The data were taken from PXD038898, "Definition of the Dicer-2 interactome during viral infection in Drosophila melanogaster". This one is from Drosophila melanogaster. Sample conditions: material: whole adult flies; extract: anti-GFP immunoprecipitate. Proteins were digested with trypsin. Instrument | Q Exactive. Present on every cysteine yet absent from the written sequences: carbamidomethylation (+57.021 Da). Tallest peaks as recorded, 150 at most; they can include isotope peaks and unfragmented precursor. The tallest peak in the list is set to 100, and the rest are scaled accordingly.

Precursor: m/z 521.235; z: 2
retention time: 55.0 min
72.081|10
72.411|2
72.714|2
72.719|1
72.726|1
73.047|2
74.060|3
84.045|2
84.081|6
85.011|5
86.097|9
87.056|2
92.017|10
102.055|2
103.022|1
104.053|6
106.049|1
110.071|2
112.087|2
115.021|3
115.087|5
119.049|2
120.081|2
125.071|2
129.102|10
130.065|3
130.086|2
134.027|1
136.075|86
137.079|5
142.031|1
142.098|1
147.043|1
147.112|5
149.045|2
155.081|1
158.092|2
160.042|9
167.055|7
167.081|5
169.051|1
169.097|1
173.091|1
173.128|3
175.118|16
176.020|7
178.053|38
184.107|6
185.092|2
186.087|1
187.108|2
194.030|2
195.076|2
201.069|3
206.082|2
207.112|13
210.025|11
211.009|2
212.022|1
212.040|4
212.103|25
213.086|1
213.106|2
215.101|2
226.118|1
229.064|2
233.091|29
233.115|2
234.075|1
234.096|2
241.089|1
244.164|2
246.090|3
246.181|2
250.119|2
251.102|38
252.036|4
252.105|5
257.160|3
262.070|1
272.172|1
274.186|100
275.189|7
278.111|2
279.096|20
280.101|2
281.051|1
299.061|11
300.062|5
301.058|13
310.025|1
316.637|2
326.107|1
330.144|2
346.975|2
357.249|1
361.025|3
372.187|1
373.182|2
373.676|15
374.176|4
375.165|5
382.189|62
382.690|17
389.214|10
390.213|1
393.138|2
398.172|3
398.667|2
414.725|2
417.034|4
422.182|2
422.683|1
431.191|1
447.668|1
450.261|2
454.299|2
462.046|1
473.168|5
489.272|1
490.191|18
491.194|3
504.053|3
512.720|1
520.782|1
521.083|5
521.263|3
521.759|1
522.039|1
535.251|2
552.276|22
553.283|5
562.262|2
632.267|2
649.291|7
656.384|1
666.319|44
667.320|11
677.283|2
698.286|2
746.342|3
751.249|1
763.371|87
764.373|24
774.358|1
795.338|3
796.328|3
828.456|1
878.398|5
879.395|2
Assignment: YDPNYDVR
Probability correct: 0.99
Competing matches: n/a
Modifications: none
Chemical formula: C46H64N12O16
Theoretical neutral mass: 1040.4563 Da
Cleavages seen: 7 of 7
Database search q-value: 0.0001
Neutral mass: 1040.455 Da
Order not shown by the fragments: none
Labelled peaks:
imm. V 72.081
imm. N 87.056
imm. R-NH3 112.087
imm. Y 136.075
imm. Y isotope 137.079
y1-NH3+ 158.092
y1+ 175.118
internal PN-CO 184.107
internal DP-CO 185.092
internal DV-CO 187.108
internal PN 212.103
internal DP 213.086
internal PN isotope 213.106
internal DV 215.101
internal NY-CO 250.119
a2+ 251.102
a2+ isotope 252.105
y2-NH3+ 257.160
y2+ 274.186
y2+ isotope 275.189
internal NY 278.111
b2+ 279.096
b2+ isotope 280.101
y3-NH3+ 372.187
y6-H2O++ 373.182
y6-NH3++ 373.676
y6-NH3++ isotope 374.176
internal PNY 375.165
y6++ 382.189
y6++ isotope 382.690
y3+ 389.214
internal NYD 393.138
y7-NH3++ 431.191
b4-NH3+ 473.168
b4+ 490.191
b4+ isotope 491.194
parent-NH3++ 512.720
y4-NH3+ 535.251
y4+ 552.276
y4+ isotope 553.283
y5-NH3+ 649.291
y5+ 666.319
y5+ isotope 667.320
y6-NH3+ 746.342
b6-NH3+ 751.249
y6+ 763.371
y6+ isotope 764.373
y7+ 878.398
y7+ isotope 879.395